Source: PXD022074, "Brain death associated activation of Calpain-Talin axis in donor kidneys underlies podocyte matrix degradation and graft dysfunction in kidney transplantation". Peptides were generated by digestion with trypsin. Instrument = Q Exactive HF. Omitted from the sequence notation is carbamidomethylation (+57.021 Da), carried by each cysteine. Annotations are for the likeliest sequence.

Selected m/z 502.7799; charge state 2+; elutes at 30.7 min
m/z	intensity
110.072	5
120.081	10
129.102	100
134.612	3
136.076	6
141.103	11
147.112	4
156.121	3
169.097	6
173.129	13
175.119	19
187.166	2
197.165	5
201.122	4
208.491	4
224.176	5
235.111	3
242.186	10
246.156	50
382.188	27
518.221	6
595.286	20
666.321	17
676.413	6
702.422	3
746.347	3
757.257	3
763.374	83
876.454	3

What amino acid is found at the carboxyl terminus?
Arginine, i.e. R.

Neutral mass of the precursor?
1003.545 Da = 2 × (m/z − 1.00728).

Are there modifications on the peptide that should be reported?
No, nothing to report.

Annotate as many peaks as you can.
y1+ at 175.119, y2+ at 246.156, y5+ at 595.286, y6+ at 666.321, y7+ at 763.374, y7++ at 382.188, y8+ at 876.454, b2+ at 242.186, y7-NH3+ at 746.347, b2-H2O+ at 224.176, internal-PA-CO at 141.103, internal-PA at 169.097, internal-PASFD at 518.221, Imm-F at 120.081

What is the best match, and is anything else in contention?
KLPASFDAR (0.99)

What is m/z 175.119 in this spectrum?
Assignment for m/z 175.119: y1+, i.e. the last residue (R), charge 1+.

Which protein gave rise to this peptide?
Cathepsin B (CTSB, P07858), residues 79 to 87.